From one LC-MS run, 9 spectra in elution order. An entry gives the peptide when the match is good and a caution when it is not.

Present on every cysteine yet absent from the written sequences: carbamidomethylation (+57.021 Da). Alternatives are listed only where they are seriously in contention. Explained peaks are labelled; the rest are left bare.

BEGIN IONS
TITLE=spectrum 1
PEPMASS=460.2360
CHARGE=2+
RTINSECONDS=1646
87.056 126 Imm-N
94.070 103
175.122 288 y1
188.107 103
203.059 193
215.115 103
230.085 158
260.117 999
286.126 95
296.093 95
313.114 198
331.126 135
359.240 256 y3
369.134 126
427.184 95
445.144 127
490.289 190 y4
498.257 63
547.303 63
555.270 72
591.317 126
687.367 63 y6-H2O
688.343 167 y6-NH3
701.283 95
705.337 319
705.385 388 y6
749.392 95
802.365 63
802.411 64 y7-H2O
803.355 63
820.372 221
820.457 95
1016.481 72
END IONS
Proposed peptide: VDNTMALR (confident)
Intensity explained: 28%
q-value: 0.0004

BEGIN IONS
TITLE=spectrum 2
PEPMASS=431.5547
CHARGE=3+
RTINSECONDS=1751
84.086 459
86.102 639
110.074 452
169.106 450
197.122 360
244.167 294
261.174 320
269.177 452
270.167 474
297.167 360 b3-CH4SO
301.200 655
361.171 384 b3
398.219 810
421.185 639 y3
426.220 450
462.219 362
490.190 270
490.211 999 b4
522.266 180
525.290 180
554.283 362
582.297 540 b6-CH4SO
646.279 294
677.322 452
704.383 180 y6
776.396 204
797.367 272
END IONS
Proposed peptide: RGM[Oxidation]EVGLICNK (fairly confident)
Intensity explained: 27%
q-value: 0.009

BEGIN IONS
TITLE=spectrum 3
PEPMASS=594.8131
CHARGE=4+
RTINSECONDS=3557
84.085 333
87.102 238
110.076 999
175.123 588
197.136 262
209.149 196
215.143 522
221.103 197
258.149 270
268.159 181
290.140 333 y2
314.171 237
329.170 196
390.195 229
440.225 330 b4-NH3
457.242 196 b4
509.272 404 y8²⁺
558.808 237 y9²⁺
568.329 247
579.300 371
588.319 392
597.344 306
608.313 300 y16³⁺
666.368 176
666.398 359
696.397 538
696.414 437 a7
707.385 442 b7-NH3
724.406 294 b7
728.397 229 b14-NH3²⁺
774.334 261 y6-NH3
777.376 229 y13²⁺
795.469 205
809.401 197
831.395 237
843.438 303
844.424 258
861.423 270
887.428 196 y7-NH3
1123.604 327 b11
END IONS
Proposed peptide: KGDRPAVVNGEHVIITERDDR (fairly confident)
Intensity explained: 34%
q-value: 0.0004

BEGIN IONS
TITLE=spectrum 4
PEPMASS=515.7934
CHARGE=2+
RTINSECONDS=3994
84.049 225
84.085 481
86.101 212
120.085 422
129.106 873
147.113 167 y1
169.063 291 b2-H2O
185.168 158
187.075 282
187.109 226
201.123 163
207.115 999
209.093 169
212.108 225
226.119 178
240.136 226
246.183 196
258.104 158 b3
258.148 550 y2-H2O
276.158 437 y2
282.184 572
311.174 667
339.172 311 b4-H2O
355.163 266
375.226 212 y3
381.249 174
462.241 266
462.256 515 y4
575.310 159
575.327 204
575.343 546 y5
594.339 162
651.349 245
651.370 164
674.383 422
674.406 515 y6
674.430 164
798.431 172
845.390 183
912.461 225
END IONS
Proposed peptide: EGAVVISVEK (confident)
Intensity explained: 29%
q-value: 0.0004

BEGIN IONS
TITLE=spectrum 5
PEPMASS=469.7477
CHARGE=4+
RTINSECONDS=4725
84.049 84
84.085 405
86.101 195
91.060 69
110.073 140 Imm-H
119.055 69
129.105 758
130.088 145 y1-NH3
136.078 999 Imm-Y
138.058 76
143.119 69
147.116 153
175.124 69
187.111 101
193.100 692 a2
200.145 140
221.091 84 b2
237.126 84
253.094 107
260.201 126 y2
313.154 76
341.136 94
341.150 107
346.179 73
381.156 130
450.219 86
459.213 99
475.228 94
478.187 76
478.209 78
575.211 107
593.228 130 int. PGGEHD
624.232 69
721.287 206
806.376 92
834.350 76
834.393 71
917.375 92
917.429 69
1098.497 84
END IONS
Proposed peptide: GYVAKPGGEHDAGLTYIK (tentative)

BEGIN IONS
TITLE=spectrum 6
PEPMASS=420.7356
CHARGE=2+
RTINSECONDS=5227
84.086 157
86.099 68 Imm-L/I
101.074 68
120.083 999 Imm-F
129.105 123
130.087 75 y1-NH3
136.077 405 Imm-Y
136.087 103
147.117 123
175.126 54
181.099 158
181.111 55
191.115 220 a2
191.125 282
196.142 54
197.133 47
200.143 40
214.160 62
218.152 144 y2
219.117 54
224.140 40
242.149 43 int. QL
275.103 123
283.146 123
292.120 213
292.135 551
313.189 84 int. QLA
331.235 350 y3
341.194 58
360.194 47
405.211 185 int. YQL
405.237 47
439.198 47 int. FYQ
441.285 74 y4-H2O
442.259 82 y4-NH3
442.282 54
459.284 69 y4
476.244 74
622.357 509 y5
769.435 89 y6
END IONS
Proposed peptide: AFYQLAK (confident)
Intensity explained: 56%
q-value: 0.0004

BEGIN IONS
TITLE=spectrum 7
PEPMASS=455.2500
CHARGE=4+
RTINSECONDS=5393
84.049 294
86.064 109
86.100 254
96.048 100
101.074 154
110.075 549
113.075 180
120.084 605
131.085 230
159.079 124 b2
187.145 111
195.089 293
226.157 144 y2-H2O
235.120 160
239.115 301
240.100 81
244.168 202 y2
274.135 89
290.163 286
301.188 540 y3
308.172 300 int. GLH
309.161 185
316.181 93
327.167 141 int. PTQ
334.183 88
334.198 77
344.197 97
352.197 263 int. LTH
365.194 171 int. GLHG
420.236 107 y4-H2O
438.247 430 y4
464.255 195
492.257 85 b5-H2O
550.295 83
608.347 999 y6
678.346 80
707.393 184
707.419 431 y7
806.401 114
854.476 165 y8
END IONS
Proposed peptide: GTLTHPTQQFVGLHGPK (fairly confident)
Intensity explained: 45%
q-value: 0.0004

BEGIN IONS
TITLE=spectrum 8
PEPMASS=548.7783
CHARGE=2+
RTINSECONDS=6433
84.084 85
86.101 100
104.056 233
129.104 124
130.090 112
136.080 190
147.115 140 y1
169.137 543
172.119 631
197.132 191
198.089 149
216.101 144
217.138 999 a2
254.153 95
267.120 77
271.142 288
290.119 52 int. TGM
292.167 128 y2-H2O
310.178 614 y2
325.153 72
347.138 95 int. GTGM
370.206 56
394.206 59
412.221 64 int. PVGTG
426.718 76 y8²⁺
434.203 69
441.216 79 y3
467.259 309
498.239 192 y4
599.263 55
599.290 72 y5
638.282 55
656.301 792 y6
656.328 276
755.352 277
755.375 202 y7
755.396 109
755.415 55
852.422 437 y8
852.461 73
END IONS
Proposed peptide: MIPVGTGMYK (confident)
Intensity explained: 47%
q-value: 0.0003

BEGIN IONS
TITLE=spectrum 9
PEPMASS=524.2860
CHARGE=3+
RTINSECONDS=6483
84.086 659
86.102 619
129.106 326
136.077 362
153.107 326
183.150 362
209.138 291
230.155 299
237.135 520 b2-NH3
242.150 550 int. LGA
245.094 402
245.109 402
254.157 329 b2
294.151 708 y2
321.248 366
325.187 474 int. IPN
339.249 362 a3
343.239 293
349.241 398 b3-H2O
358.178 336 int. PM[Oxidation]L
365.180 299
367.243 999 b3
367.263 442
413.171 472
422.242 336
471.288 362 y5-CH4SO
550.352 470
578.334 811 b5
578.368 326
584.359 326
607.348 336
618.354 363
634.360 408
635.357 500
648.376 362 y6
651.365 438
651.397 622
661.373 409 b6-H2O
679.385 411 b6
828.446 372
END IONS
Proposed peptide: RPIPNTPM[Oxidation]LGALM[Oxidation]K (fairly confident)
Intensity explained: 40%
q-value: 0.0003

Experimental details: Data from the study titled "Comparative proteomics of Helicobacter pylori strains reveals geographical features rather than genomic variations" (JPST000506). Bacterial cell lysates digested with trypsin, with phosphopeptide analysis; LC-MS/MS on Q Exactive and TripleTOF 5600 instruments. Sample details: organism: Helicobacter pylori. Digestion: trypsin.